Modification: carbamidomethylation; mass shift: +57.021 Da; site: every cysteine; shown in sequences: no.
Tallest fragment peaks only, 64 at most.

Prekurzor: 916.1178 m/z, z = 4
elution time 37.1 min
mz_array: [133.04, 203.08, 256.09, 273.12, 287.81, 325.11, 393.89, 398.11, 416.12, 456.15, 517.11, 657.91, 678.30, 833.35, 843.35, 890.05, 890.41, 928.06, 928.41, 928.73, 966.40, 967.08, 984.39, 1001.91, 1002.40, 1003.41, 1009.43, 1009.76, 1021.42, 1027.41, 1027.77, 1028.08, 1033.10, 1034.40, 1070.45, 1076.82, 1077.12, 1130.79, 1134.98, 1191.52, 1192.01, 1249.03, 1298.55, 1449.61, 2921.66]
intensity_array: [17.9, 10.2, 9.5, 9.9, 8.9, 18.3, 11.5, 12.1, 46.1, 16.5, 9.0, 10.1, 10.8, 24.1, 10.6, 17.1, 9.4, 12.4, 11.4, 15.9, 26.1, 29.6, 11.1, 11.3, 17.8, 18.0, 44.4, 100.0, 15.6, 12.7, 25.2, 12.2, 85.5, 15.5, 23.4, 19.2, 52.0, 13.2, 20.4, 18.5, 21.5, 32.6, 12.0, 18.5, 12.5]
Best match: EGSCMAEDDAVDIEHENNNRFEEYEWCGQK
Reliability: 90%
Mods: only the fixed ones | Elemental formula: C150H217N43O59S3 | Monoisotopic mass: 3660.4464 Da | Precursor error: -1.2 ppm | Intensity explained: 50% | Backbone bonds with an ion: 11 of 29 | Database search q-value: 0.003 | From protein: E3 ubiquitin-protein ligase RNF220 (RNF220, Q5VTB9) | Residues: 333-362
Interpreted peaks: 1009.76 = y24+++ 13C; 1033.10 = y25+++; 416.12 = b4-H2O; 1009.43 = y24+++; 1249.03 = y19++; 966.40 = y23+++; 1070.45 = y16++; 1134.98 = y17++; 1191.52 = y18++; 133.04 = imm C(cam); 928.06 = y22+++; 1298.55 = y20++; 928.41 = y14-H2O++; 1001.91 = y15++; 678.30 = y5; 256.09 = b3-H2O

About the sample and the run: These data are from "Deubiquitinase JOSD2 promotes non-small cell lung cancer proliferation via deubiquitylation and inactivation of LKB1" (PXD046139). Species: Homo sapiens. Sample conditions: material: cell lysate affinity pull-down. Protease used: trypsin. MS2 spectra: HCD, acquired on Q Exactive Plus.